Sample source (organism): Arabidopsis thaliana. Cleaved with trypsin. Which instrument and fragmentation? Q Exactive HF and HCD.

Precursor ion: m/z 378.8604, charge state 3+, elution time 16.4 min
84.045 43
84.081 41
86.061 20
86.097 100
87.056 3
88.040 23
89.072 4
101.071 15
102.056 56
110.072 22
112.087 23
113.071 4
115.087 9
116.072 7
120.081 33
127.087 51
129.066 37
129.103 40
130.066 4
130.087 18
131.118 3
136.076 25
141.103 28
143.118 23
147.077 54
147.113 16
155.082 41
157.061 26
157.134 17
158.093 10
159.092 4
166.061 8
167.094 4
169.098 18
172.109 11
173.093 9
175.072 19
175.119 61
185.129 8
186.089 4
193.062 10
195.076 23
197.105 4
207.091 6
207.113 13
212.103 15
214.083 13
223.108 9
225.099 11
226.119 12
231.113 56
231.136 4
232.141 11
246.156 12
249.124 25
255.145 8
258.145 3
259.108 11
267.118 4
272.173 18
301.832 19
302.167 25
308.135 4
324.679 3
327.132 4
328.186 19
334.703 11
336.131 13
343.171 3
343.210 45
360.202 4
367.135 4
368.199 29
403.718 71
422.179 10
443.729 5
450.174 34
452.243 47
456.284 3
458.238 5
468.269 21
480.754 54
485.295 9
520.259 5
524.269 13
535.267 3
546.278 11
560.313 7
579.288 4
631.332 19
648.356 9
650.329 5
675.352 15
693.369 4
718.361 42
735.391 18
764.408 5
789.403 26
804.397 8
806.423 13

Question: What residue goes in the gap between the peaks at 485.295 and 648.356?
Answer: The match is tyrosine (Y): gap 163.061, residue mass 163.063.

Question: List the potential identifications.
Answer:
1) SSGPASYGRPR (near certain, 99%)

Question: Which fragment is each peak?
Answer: y1 at 175.119, y2 at 272.173, y4 at 485.295, y5 at 648.356, y5++ at 324.679, y6 at 735.391, y6++ at 368.199, y7 at 806.423, y7++ at 403.718, y8++ at 452.243, y8+++ at 301.832, y9++ at 480.754, y10++ at 524.269, b2 at 175.072, y1-NH3 at 158.093, y2-NH3 at 255.145, y4-NH3 at 468.269, y5-NH3 at 631.332, y6-NH3 at 718.361, y7-NH3 at 789.403, y8-NH3++ at 443.729, b2-H2O at 157.061, b3-H2O at 214.083, a2 at 147.077, internal GPA at 226.119, imm(R-NH3) at 112.087, imm(Y) at 136.076